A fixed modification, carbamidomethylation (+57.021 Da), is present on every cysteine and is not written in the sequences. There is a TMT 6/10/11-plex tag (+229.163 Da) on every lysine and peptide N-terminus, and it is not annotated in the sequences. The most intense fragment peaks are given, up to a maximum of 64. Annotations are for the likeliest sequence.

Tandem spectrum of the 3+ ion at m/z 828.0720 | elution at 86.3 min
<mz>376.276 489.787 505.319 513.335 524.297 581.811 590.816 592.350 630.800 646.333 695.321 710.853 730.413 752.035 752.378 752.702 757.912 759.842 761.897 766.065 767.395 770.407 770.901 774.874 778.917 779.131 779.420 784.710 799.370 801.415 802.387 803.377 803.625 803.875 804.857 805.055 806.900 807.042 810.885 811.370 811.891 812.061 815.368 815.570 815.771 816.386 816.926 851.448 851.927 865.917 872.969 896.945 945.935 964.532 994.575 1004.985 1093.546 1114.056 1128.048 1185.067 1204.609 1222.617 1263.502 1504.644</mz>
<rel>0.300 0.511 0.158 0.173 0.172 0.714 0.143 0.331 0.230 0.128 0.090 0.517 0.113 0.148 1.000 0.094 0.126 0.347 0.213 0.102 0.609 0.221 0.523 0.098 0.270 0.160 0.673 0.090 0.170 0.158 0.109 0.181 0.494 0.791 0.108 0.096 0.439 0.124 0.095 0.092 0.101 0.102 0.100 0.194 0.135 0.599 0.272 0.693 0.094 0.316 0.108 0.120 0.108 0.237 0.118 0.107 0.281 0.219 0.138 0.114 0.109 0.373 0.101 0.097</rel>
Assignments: 752.378 is y4; 581.811 is b6-H3PO4 2+; 851.448 is y5; 767.395 is b9-H3PO4 2+; 816.386 is b9 2+; 710.853 is b8-H3PO4 2+; 489.787 is b4 2+; 1222.617 is y8; 759.842 is b8 2+; 592.350 is y3; 865.917 is b10 2+; 376.276 is y1; 816.926 is b10-H3PO4 2+; 964.532 is y6; 630.800 is b6 2+; 524.297 is b5-H3PO4 2+; 505.319 is y2; 646.333 is b7-H3PO4 2+; 896.945 is b11-H3PO4 2+; 1204.609 is y8-H2O; 945.935 is b11 2+; 1004.985 is b13-H3PO4 2+; 1504.644 is y10; 695.321 is b7 2+
Putative IDs:
* FKEDS[Phospho]DEEIVCSEK 0.99
PTMs: phosphorylation on S5 | Backbone bonds with an ion: 9 of 13 | Protein's organism: Plasmodium falciparum | Observed mass: 2481.194 Da

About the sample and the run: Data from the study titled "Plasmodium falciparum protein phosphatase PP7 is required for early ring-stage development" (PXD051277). Sample from Plasmodium falciparum 3D7. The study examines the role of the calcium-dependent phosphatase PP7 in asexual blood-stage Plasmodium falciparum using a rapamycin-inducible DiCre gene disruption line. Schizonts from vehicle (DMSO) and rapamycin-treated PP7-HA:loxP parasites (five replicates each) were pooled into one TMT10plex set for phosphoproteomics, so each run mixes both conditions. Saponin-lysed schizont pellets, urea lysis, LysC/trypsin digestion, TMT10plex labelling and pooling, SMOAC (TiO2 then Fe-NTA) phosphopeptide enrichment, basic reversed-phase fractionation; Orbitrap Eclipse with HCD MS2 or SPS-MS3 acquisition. Recorded for this sample: strain: 3D7 DiCre PP7-HA:loxP; material: schizonts (saponin-lysed parasite pellet); medium: RPMI 1640 with Albumax II in human erythrocytes; extract: SMOAC phosphopeptide enrichment, basic reversed-phase fractionation; tmt channels: vehicle (DMSO) vs rapamycin-induced PP7 disruption, 5 each; fraction: fraction 4. The peptides result from digestion with trypsin. The mass spectrometer used was Orbitrap Eclipse, with CID as the fragmentation method.